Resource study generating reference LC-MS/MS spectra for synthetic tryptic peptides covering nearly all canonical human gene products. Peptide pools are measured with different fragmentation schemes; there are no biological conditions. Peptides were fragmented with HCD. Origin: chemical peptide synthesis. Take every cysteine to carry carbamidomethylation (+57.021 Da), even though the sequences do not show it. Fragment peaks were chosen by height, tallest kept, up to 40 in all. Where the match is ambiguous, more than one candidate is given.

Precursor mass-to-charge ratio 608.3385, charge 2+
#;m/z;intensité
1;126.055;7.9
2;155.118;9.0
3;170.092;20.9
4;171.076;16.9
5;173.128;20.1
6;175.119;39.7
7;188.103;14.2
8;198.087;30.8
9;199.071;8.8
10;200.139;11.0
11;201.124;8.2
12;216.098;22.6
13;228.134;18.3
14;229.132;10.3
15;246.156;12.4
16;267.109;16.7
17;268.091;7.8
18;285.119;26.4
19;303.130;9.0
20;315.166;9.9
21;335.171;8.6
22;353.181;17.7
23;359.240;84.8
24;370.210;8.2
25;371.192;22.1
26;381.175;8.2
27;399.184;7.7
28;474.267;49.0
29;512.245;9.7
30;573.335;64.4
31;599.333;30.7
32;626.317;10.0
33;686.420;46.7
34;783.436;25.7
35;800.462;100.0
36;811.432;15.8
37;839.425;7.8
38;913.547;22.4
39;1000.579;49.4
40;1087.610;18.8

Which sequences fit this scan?
QSSINLVDLAR, probability 99%

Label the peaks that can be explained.
175.119 [y1 +R] | 246.156 [y2 +A] | 359.240 [y3 +L] | 474.267 [y4 +D] | 573.335 [y5 +V] | 686.420 [y6 +L] | 800.462 [y7 +N] | 913.547 [y8 +I] | 1000.579 [y9 +S] | 1087.610 [y10 +S] | 216.098 [b2 +QS] | 303.130 [b3 +S] | 229.132 [y2-NH3] | 783.436 [y7-NH3] | 198.087 [b2-H2O] | 199.071 [b2-NH3] | 285.119 [b3-H2O] | 399.184 [b4-NH3] | 512.245 [b5-H2O] | 626.317 [b6-NH3] | 839.425 [b8-H2O] | 188.103 [a2] | 599.333 [prec-H2O^2] | 173.128 [int. SI-CO] | 200.139 [int. IN-CO] | 201.124 [int. SI] | 228.134 [int. IN] | 315.166 [int. SIN]

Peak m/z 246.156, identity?
m/z 246.156 is assigned as y2, that is, the last 2 residues (AR), charge 1+.

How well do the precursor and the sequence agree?
Using the theoretical m/z of 608.3382, one obtains an error of +0.4 ppm.

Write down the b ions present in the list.
b2 and b3.

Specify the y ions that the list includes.
y1, y2, y3, y4, y5, y6, y7, y8, y9 and y10.